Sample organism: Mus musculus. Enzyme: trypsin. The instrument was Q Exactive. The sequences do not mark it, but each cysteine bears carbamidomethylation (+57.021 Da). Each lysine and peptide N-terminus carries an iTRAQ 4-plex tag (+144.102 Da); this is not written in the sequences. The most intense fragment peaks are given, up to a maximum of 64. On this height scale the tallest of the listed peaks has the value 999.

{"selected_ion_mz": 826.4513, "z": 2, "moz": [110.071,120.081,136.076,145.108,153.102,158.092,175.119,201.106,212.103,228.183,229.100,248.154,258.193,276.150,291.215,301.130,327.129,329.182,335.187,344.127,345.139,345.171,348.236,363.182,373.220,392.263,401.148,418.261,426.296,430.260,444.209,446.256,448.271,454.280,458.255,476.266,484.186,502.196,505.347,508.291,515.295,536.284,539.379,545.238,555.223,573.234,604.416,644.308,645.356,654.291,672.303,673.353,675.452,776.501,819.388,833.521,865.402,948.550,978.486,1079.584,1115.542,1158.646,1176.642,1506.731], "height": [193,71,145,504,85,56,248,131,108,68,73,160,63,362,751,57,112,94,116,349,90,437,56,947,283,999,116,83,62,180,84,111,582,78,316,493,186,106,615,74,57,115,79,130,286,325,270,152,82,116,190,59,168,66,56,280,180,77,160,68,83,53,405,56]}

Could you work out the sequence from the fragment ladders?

Precursor m/z 826.4513, charge 2+, neutral mass 1650.888 Da.

y ladder, starting at 19.018 for water plus a proton, read from the C-terminus:
y1 291.215: +272.197 = K(+144.10)
y2 392.263: +101.048 = T
y3 505.347: +113.084 = L/I
y4 604.416: +99.069 = V
y5 675.452: +71.036 = A
y6 776.501: +101.049 = T
y7 833.521: +57.020 = G
y8 948.550: +115.029 = D
y9 1079.584: +131.034 = M
y10 1176.642: +97.058 = P
From: last y ion; to: whole peptide (MH+); difference: 475.25 = a gap, left open

b ladder (N-terminus first), start = proton (1.007):
b1 276.150: +275.143 = M with the terminal +144.10
b2 363.182: +87.032 = S
b3 476.266: +113.084 = L/I
b? 819.388: +343.122 = a gap, left open

The spectrum is assigned to MSIPMDGTAVITK, calculated mass 1650.893 Da. The mass differences alone cannot distinguish L from I.

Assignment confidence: 99%
Fragment annotation: y(1) at 291.215; y(2) at 392.263; y(3) at 505.347; y(4) at 604.416; y(5) at 675.452; y(6) at 776.501; y(7) at 833.521; y(8) at 948.550; y(9) at 1079.584; y(10) at 1176.642; b(1) at 276.150; b(2) at 363.182; b(3) at 476.266; b(6) at 819.388; b(2)-H2O at 345.171; b(3)-H2O at 458.255; a(1) at 248.154; a(2) at 335.187; a(3) at 448.271; internal PM-CO at 201.106; internal PM at 229.100; internal GTAV at 329.182; internal PMD at 344.127; internal DGTA at 345.139; internal PMDG at 401.148; internal PMDGT at 502.196; internal PMDGTA at 573.234; whole tag at 145.108